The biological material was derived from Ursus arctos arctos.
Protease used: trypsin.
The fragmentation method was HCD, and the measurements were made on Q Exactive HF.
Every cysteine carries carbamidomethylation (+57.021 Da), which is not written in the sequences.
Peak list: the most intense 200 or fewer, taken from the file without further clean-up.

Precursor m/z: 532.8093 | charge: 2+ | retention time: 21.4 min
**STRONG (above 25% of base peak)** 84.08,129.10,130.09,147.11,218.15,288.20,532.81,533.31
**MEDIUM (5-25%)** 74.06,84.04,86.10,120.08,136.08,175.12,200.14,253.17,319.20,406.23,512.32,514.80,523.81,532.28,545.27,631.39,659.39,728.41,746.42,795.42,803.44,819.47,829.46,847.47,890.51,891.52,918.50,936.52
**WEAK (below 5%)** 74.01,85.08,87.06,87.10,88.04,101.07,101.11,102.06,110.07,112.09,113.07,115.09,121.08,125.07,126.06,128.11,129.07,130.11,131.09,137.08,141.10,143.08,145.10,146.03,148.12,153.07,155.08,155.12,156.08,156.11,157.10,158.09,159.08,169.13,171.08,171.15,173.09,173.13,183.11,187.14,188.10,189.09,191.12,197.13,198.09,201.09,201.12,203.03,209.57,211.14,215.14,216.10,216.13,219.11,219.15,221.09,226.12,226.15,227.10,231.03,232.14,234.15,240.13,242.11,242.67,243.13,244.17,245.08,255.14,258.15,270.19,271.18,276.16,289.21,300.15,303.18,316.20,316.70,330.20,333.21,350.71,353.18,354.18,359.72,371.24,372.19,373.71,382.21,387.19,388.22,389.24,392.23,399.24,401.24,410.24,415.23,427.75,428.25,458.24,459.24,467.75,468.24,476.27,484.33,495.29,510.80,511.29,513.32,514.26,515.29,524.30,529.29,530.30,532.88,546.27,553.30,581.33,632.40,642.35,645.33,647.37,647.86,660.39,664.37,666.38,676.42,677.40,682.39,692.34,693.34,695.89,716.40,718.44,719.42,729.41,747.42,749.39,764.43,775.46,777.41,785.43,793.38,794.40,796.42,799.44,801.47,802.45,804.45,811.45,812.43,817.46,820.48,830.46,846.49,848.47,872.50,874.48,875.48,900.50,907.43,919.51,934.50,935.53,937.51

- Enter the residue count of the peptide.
  9 residues long.

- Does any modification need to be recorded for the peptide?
  The answer is no.

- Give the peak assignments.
  y1 147.11
y2 218.15
y3 319.20
y4 406.23
y5 553.30
y6 666.38
y7 795.42
y8²⁺ 476.27
b2 270.19
b3 399.24
b4 512.32
b5 659.39
b5²⁺ 330.20
b6 746.42
b6²⁺ 373.71
b7 847.47
b8 918.50
y1-H2O 129.10
y1-NH3 130.09
y2-H2O 200.14
y2-NH3 201.12
y8-NH3 934.50
y8-NH3²⁺ 467.75
b2-NH3 253.17
b3-NH3 382.21
b4-NH3 495.29
b5-NH3 642.35
b6-H2O 728.41
b7-H2O 829.46
b7-H2O²⁺ 415.23
b8-H2O 900.50
a3 371.24
a4 484.33
a5 631.39
a7 819.47
a8 890.51
parent-H2O²⁺ 523.81
parent²⁺ 532.81
int TA-CO 145.10
int TA-H2O 155.08
int ST-H2O 171.08
int TA 173.09
int ST 189.09
int EI-CO 215.14
int EI 243.13
imm T 74.06
imm E-H2O 84.04
imm K-NH3 84.08
imm L/I 86.10
imm K 101.11
imm E 102.06
imm R-NH3 112.09
imm F 120.08
imm K-NH3 M+1 85.08
imm L/I M+1 87.10
imm F M+1 121.08
y1-H2O M+1 130.11
y1-NH3 M+1 131.09
y1 M+1 148.12
y2 M+1 219.15
b4 M+1 513.32
parent-H2O²⁺ M+1 524.30
parent²⁺ M+1 533.31
a5 M+1 632.40
b5 M+1 660.39
b6-H2O M+1 729.41
b6 M+1 747.42
y7 M+1 796.42
a7 M+1 820.48
b7-H2O M+1 830.46
b7 M+1 848.47
a8 M+1 891.52
b8 M+1 919.51

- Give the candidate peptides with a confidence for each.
  LREIFSTAK [near certain, 99%]

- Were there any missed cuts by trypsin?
  Yes, 1: after R2.

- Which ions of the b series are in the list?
  b2, b3, b4, b5, b6, b7 and b8.

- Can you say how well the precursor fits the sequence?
  m/z calculated: 532.8086. Resulting error: +1.4 ppm.

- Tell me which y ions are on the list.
  y1, y2, y3, y4, y5, y6, y7 and y8.